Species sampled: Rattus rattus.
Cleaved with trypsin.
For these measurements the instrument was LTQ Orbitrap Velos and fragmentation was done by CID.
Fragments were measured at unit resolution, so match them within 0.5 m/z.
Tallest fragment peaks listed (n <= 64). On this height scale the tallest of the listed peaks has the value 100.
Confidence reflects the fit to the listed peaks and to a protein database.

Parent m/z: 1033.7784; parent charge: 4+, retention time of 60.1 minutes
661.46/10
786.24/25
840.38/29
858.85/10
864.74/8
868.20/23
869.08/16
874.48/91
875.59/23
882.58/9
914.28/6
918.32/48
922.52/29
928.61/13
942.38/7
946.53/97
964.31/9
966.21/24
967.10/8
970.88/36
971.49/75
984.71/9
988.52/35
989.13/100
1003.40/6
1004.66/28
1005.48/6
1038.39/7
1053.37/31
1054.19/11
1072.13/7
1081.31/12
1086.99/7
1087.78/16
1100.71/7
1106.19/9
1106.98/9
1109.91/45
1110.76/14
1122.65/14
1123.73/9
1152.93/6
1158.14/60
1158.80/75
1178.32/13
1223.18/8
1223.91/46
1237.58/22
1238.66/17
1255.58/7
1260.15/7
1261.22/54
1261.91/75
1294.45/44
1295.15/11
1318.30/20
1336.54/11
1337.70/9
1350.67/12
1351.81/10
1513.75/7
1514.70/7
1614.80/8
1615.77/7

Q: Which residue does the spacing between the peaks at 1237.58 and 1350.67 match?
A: The spacing comes out at 113.09. That corresponds to leucine or isoleucine (L/I), residue mass 113.08.

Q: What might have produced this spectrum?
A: [+304.2054]-NIQVDSPYDISRAPDELHYTYLDTFGRPVIVAY, probability 99%

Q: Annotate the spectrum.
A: 874.48 y8 or b5, 971.49 y25+++, 1158.14 b27+++ or y30+++, 1261.22 b30+++, 1109.91 b17++, 988.52 b15++, 1053.37 b16++, 840.38 b19+++, 1237.58 y11, 1238.66 y11 13C, 1122.65 y10, 1178.32 b18++, 1350.67 y12, 1336.54 b9, 1351.81 y12 13C, 661.46 y6, 1123.73 y10 13C, 882.58 b13++, 1106.19 b26+++, 1337.70 b9 13C, 1614.80 y14, 1513.75 y13, 1615.77 y14 13C, 1514.70 y13 13C, 1100.71 b17-H2O++

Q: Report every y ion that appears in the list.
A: y6, y10, y11, y12, y13, y14 and y25.

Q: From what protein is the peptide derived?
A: Dolichyl-diphosphooligosaccharide--protein glycosyltransferase subunit 1 (Rpn1, P07153, Rattus norvegicus), residues 378 to 410.

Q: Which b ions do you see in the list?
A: b9, b13, b15, b16, b17, b18, b19, b26 and b30.